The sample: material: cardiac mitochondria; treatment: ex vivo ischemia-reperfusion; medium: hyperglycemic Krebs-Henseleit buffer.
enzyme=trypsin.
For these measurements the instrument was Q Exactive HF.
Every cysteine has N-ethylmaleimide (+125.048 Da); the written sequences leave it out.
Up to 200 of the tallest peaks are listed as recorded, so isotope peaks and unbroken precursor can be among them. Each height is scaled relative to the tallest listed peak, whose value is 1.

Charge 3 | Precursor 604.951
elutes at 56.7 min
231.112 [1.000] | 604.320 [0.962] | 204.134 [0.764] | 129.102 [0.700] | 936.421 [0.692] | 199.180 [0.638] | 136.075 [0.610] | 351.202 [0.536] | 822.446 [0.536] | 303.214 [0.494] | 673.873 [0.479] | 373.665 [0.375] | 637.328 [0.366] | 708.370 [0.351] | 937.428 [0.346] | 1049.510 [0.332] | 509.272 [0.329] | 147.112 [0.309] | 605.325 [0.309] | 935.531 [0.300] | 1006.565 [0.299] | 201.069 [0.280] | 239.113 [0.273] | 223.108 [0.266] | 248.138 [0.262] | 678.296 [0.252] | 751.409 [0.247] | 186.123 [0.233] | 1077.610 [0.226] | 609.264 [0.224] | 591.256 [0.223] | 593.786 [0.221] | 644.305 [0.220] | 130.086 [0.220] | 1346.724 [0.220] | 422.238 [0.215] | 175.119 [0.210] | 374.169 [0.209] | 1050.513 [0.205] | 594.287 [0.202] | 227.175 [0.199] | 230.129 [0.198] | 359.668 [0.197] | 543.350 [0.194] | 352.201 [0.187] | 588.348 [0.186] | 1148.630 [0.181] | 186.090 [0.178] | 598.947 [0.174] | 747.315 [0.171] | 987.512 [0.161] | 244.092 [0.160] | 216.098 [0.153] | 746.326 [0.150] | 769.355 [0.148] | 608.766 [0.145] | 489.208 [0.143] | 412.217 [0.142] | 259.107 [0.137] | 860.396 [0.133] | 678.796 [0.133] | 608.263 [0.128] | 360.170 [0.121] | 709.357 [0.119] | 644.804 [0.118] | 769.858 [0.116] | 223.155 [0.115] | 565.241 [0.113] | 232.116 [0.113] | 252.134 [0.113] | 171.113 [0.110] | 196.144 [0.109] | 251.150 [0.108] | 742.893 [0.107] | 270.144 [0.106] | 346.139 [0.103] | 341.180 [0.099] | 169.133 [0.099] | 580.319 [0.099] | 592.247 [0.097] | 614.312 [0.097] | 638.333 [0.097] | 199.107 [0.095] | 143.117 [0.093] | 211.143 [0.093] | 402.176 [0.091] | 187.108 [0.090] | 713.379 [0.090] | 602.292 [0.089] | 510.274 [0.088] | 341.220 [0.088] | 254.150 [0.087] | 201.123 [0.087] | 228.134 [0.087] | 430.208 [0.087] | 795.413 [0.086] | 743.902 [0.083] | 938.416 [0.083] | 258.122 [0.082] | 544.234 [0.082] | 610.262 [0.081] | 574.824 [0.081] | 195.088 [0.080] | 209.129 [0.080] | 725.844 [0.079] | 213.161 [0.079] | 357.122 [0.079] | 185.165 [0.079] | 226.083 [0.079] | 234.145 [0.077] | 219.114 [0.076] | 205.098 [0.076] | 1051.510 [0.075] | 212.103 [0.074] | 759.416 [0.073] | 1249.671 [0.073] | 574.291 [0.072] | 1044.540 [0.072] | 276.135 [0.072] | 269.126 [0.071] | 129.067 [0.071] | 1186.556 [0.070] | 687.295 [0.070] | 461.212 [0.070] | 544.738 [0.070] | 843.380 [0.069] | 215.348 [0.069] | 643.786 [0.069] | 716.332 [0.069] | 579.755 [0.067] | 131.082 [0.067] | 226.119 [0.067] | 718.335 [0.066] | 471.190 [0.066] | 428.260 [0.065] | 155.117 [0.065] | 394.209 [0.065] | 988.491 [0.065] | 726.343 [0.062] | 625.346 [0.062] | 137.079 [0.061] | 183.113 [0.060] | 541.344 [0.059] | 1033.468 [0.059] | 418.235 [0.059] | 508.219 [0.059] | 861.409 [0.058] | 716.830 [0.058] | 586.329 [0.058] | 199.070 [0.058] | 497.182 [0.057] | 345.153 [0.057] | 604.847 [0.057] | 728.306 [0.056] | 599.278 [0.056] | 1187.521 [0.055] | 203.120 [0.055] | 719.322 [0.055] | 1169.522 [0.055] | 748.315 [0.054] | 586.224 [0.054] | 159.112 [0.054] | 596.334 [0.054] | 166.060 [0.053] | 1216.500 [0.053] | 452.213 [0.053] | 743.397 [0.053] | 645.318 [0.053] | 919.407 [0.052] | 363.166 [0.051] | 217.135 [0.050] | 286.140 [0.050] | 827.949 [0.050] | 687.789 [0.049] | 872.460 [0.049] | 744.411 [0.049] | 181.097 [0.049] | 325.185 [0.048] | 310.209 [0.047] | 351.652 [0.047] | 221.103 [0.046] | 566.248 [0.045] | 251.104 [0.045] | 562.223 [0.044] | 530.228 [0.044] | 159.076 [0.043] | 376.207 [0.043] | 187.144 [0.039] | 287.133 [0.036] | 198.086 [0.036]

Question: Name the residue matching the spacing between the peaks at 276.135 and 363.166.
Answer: Peak-to-peak difference 87.031; matches serine (S), residue mass 87.032.

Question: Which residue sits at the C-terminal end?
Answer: Residue: lysine (K).

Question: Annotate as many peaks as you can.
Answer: 147.112 (y1 +K); 204.134 (y2 +G); 351.202 (y3 +F); 422.238 (y4 +A); 509.272 (y5 +S); 637.328 (y7 +GA); 708.370 (y8 +A); 936.421 (y9 +C); 1049.510 (y10 +I); 1186.556 (y11 +H); 593.786 (y11 2+); 644.305 (y12 2+ +T); 725.844 (y13 2+ +Y); 769.355 (y14 2+ +S); 276.135 (b2 +QF); 363.166 (b3 +S); 129.102 (y1-H2O); 130.086 (y1-NH3); 186.123 (y2-H2O); 187.108 (y2-NH3); 919.407 (y9-NH3); 258.122 (b2-H2O); 259.107 (b2-NH3); 345.153 (b3-H2O); 346.139 (b3-NH3); 508.219 (b4-H2O); 609.264 (b5-H2O); 746.326 (b6-H2O); 747.315 (b6-NH3); 373.665 (b6-H2O 2+); 860.396 (b7-NH3); 430.208 (b7-H2O 2+); 544.234 (b8-H2O 2+); 579.755 (b9-H2O 2+); 1216.500 (b10-NH3); 608.263 (b10-H2O 2+); 608.766 (b10-NH3 2+); 643.786 (b11-H2O 2+); 687.295 (b12-H2O 2+); 248.138 (a2); 598.947 (p-H2O 3+); 198.086 (int(GAS-H2O)); 216.098 (int(GAS)); 287.133 (int(AGAS)); 357.122 (int(CAG)); 402.176 (int(YTH)); 489.208 (int(SYTH)); 136.075 (imm Y); 137.079 (imm Y isotope); 374.169 (b6-H2O 2+ isotope); 510.274 (y5 isotope); 544.738 (b8-H2O 2+ isotope); 594.287 (y11 2+ isotope); 599.278 (p-H2O 3+ isotope); 610.262 (b5-H2O isotope); 638.333 (y7 isotope); 644.804 (y12 2+ isotope); 726.343 (y13 2+ isotope); 748.315 (b6-NH3 isotope); 769.858 (y14 2+ isotope); 937.428 (y9 isotope); 1050.513 (y10 isotope); 1051.510 (y10 2nd isotope)

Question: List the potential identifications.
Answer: QFSYTHICAGASAFGK
Certainty: secure, 99%

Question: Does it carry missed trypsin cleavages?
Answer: No site was missed.

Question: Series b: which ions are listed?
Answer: b2 and b3.

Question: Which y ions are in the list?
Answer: y1, y2, y3, y4, y5, y7, y8, y9, y10, y11, y12, y13 and y14.